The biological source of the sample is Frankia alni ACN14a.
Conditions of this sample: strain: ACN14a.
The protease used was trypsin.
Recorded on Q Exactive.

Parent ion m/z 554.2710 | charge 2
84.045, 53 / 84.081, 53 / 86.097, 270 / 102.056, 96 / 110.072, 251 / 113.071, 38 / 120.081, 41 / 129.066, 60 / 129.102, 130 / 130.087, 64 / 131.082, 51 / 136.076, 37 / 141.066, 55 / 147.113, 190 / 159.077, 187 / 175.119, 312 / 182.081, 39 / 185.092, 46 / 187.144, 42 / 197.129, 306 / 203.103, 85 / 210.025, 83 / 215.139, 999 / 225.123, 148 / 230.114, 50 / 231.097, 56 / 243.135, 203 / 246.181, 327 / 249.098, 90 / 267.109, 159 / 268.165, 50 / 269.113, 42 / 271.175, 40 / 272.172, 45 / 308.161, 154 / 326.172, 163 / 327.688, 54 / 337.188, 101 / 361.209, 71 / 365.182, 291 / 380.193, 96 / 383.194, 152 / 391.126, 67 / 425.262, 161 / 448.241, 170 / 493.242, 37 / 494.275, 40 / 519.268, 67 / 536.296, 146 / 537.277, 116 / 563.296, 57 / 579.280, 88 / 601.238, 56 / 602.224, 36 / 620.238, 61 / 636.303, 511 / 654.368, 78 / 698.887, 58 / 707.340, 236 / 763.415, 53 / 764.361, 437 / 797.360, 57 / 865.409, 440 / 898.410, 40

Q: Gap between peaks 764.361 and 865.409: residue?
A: Observed difference: 101.048. Matching residue: threonine (T). Residue mass: 101.048.

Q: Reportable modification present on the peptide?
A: No, there is none to report.

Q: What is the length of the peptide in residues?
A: The peptide has 11 residues.

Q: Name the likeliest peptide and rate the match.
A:
1. ELTGAGMSDVK, 0.99

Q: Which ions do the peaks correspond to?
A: 84.045 imm. E-H2O; 84.081 imm. K-NH3; 86.097 imm. L/I; 102.056 a1; 129.066 int(GA); 129.102 y1-H2O; 130.087 y1-NH3; 131.082 int(TG-CO); 141.066 int(TG-H2O); 147.113 y1; 159.077 int(TG); 215.139 a2; 225.123 b2-H2O; 230.114 int(TGA); 243.135 b2; 246.181 y2; 326.172 b3-H2O; 361.209 y3; 383.194 b4-H2O; 391.126 int(GMSD); 448.241 y4; 579.280 y5; 636.303 y6; 707.340 y7; 764.361 y8; 865.409 y9

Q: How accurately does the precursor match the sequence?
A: The mass error is -0.3 ppm, as the calculated m/z is 554.2712.

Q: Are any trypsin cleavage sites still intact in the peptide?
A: Missed sites: 0.